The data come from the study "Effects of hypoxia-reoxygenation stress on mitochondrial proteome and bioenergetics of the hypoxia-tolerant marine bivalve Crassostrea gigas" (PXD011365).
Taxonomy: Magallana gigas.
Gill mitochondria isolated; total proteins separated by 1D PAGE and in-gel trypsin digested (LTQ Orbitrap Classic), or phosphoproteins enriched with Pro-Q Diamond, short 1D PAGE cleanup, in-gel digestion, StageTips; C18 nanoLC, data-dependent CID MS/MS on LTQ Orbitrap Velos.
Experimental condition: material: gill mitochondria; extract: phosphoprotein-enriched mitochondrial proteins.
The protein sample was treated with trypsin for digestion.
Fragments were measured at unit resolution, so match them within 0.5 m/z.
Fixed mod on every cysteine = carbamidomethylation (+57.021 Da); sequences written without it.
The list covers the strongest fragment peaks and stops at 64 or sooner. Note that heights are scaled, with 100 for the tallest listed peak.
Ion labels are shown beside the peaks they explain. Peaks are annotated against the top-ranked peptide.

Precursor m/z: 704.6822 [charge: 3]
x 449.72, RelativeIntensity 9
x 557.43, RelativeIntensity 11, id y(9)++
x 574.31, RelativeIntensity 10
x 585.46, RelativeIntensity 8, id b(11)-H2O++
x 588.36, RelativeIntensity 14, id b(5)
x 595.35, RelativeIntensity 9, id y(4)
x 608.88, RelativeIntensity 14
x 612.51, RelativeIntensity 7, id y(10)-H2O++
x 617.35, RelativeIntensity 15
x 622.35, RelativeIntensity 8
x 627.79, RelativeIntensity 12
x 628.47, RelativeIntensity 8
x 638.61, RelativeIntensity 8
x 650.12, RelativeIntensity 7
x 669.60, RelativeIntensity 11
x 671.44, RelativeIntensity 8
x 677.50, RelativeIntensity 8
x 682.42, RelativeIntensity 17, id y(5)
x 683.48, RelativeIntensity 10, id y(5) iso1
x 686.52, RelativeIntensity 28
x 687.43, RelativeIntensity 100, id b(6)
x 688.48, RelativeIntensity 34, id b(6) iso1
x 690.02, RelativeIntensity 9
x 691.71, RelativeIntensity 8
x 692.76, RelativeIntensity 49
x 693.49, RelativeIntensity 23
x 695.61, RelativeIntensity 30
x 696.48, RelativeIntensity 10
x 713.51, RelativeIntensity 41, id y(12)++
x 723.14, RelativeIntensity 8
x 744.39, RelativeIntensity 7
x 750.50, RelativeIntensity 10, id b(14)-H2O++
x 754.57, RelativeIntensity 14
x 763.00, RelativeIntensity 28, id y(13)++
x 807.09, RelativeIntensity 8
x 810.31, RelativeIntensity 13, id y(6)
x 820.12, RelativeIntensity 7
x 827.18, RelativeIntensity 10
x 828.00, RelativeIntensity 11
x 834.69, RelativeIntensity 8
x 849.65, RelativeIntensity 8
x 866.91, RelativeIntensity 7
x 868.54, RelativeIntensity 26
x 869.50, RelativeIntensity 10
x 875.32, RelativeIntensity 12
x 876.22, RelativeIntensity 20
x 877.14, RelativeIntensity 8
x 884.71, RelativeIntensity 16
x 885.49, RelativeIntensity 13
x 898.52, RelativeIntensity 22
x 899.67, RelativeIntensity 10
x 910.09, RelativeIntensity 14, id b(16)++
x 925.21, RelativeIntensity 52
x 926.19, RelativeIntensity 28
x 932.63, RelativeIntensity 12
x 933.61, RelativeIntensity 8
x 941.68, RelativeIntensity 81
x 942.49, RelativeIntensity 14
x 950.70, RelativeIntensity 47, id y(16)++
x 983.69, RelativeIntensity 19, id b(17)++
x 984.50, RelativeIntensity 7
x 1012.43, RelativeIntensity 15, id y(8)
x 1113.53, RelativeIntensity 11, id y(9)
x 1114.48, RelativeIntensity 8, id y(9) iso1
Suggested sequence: VILDFVPSQTSDQSDWFK (confident)
Modifications: none
Chemical formula: C97H142N22O31
Theoretical neutral mass: 2111.0211 Da
Precursor mass error: +1.7 ppm
Explained intensity: 37%
Bonds covered: 10 of 17
Precursor neutral mass: 2111.025 Da
Order not shown by the fragments: V1-I2, L3-F5, P7-Q9, S11-D12, D15-W16